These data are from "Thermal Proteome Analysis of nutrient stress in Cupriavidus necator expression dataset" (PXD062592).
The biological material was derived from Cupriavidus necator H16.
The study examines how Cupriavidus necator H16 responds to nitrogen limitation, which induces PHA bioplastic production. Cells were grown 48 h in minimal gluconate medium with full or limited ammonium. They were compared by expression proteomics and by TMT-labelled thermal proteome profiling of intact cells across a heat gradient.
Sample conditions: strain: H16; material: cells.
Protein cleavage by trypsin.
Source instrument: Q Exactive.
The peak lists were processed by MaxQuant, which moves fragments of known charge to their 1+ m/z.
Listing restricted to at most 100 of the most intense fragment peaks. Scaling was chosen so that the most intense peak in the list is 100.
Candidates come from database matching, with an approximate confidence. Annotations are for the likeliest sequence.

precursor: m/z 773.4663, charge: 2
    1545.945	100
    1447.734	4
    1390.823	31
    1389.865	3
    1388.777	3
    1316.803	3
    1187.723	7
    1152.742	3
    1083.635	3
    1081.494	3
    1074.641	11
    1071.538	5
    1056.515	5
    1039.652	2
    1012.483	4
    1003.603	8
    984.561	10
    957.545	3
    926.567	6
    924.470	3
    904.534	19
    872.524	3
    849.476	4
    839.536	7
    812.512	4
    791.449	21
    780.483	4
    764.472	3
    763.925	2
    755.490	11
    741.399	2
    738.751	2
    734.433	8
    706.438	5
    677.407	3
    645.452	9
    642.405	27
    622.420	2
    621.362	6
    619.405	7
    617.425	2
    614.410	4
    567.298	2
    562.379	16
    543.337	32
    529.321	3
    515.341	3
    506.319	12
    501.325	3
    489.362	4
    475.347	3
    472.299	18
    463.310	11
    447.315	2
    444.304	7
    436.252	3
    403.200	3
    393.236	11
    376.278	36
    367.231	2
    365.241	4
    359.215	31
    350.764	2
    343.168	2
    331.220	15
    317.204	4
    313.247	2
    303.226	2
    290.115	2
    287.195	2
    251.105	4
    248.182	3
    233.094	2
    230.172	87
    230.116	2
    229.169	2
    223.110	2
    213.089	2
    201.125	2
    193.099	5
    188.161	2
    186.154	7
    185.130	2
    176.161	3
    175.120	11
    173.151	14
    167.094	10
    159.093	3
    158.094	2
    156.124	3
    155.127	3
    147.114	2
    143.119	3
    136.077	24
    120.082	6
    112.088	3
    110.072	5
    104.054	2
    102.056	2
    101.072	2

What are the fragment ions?
102.056: imm(E); 230.172: cleaved tag; 331.220: a1; 359.215: b1; 376.278: y1; 444.304: a2; 463.310: y2; 472.299: b2; 515.341: a3; 543.337: b3; 562.379: y3; 614.410: a4; 642.405: b4; 677.407: y4; 734.433: y5; 755.490: b5; 764.472: parent-H2O++; 791.449: y6; 812.512: b6; 904.534: y7; 984.561: b8; 1003.603: y8; 1074.641: y9; 1083.635: b9; 1187.723: y10

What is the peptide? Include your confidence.
(+229.16)-EIAVLGGDVSK(+229.16)
Est. probability: 99%
Alternative assignments: nothing close

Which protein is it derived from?
Phosphopantetheine adenylyltransferase (coaD, Q0KEQ3), residues 133 to 143.